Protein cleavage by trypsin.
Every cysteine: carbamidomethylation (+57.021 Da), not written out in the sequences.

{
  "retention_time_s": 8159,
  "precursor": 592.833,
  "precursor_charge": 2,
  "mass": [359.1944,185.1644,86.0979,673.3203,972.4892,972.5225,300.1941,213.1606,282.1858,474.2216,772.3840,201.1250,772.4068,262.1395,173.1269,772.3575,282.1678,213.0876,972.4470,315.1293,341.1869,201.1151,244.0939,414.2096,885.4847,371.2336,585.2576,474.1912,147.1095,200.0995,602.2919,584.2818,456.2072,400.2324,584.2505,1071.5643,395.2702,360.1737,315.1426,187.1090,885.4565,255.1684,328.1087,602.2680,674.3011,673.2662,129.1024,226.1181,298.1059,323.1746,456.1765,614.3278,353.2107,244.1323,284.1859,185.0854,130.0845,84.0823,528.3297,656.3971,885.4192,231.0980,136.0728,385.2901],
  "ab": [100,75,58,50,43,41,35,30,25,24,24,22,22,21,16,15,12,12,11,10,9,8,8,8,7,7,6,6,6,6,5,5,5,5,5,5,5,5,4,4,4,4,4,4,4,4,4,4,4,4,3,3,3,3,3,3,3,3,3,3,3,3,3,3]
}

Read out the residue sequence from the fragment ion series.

Precursor neutral mass is 1183.651 Da (m/z 592.833, charge state 2+).

From a start of water plus a proton (19.018), the y ions read from the C-terminal end:
y1 147.1095: +128.0917 = K
y2 262.1395: +115.0300 = D
y3 359.1944: +97.0549 = P
y4 474.2216: +115.0272 = D
y5 602.2680: +128.0464 = Q
y6 673.3203: +71.0523 = A
y7 772.3840: +99.0637 = V
y8 885.4565: +113.0725 = L/I
y9 972.4892: +87.0327 = S
y10 1071.5643: +99.0751 = V
Whole peptide (MH+) minus the last y ion: 113.09 = L/I

Starting from a proton (1.007), the b series reads from the N-terminus:
b2 213.1606: +212.1533 = maybe L/I + V; order not shown
b3 300.1941: +87.0335 = S

Matched peptide: IVSLVAQDPDK. Calculated mass: 1183.645 Da. The steps do not tell L from I, so the letters chosen there are not shown by the ladders.

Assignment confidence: 99%
What each peak is: 84.0823 [immonium K-NH3], 86.0979 [immonium L/I], 129.1024 [y_1-H2O], 130.0845 [y_1-NH3], 147.1095 [y_1], 173.1269 [internal SL-CO], 185.1644 [a_2], 187.1090 [internal VS], 200.0995 [internal AQ], 201.1250 [internal SL], 213.0876 [internal DP], 213.1606 [b_2], 244.0939 [internal QD], 244.1323 [y_2-H2O], 262.1395 [y_2], 282.1858 [b_3-H2O], 300.1941 [b_3], 315.1293 [internal AQD], 328.1087 [internal DPD], 341.1869 [y_3-H2O], 359.1944 [y_3], 371.2336 [internal SLVA], 395.2702 [b_4-H2O], 456.1765 [internal QDPD], 456.2072 [y_4-H2O], 474.2216 [y_4], 584.2818 [y_5-H2O], 585.2576 [y_5-NH3], 602.2680 [y_5], 673.3203 [y_6], 772.3840 [y_7], 885.4565 [y_8], 972.4892 [y_9], 1071.5643 [y_10]